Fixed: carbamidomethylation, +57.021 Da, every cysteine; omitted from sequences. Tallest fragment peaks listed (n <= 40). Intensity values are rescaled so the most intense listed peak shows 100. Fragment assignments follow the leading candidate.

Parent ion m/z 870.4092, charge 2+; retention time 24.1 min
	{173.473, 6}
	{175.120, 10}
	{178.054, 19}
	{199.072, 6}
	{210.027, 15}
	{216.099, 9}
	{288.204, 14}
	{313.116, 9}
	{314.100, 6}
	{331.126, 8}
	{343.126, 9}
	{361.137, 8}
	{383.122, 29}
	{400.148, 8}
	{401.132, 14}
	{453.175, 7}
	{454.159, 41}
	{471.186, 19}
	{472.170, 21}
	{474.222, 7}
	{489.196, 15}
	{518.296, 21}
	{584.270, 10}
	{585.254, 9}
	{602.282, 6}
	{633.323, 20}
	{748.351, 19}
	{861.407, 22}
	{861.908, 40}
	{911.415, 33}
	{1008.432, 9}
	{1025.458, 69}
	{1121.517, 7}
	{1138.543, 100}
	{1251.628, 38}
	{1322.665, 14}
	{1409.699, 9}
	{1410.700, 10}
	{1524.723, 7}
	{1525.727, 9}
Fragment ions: y1+ = 175.120; y2+ = 288.204; y4+ = 518.296; y5+ = 633.323; y6+ = 748.351; y7+ = 911.415; y8+ = 1025.458; y9+ = 1138.543; y10+ = 1251.628; y11+ = 1322.665; y12+ = 1409.699; y13+ = 1524.723; b2+ = 216.099; b3+ = 331.126; b5+ = 489.196; b6+ = 602.282; y8-NH3+ = 1008.432; y9-NH3+ = 1121.517; b2-NH3+ = 199.072; b3-H2O+ = 313.116; b3-NH3+ = 314.100; b4-H2O+ = 400.148; b4-NH3+ = 401.132; b5-H2O+ = 471.186; b5-NH3+ = 472.170; b6-H2O+ = 584.270; b6-NH3+ = 585.254; p-H2O++ = 861.407; SDSA internal = 361.137; p-H2O++ iso1 = 861.908; y12+ iso1 = 1410.700; y13+ iso1 = 1525.727
Leading candidate: QSDSAILNYDDTELR, probability 99%
PTMs: none
Monoisotopic mass: 1738.8010 Da
Explained intensity: 82%
Cleavages seen: 12 of 14
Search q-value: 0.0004
Protein match: UDP-N-acetylmuramoylalanine--D-glutamate ligase (murD, Q1Q2J8)
Precursor neutral mass: 1738.804 Da

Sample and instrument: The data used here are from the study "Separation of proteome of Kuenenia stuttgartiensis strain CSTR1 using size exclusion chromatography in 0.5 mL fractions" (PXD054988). This one is from Candidatus Kuenenia stuttgartensis. The sample: run type: fraction series; strain: CSTR1; material: cell extract; extract: size exclusion fraction F18 (0.5 mL); fraction: F18. Proteins were subjected to digestion with trypsin. MS instrument: Orbitrap Fusion | fragmentation: HCD.